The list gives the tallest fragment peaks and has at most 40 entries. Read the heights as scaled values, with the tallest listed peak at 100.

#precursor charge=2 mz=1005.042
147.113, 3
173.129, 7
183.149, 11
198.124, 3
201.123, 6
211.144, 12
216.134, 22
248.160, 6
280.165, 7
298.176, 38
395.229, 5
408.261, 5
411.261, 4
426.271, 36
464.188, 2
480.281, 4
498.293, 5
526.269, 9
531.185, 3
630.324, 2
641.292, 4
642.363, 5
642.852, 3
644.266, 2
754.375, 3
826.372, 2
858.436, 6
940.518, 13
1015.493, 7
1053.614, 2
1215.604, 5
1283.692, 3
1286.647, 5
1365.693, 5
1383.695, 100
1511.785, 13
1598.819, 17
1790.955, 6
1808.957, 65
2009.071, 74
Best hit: SLPLSKPASINFIDMFTK
Confidence: 99%
Formula: C93H149N21O26S
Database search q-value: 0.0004
Taxon: Nematostella vectensis
Observed mass: 2008.069 Da
Residues whose order the peaks leave open: S1-L2, S9-I10, N11-F12
Assigned peaks: y1 at 147.113; a2 at 173.129; int(LP-CO) at 183.149; int(SK-H2O) at 198.124; b2 at 201.123; int(LP) at 211.144; int(SK) at 216.134; y2 at 248.160; b3-H2O at 280.165; b3 at 298.176; y3 at 395.229; b4 at 411.261; int(PLSK) at 426.271; b5-H2O at 480.281; b5 at 498.293; y4 at 526.269; int(PASINF) at 630.324; y5 at 641.292; y6 at 754.375; y8 at 1015.493; y10 at 1215.604; y11 at 1286.647; y12-H2O at 1365.693; y12 at 1383.695; y13 at 1511.785; y14 at 1598.819; y16-H2O at 1790.955; y16 at 1808.957; parent at 2009.071

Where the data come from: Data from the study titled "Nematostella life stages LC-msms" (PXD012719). Sample origin: Nematostella vectensis. Protease: trypsin. Instrument of acquisition: Q Exactive. The peak lists were processed by MaxQuant, which moves fragments of known charge to their 1+ m/z.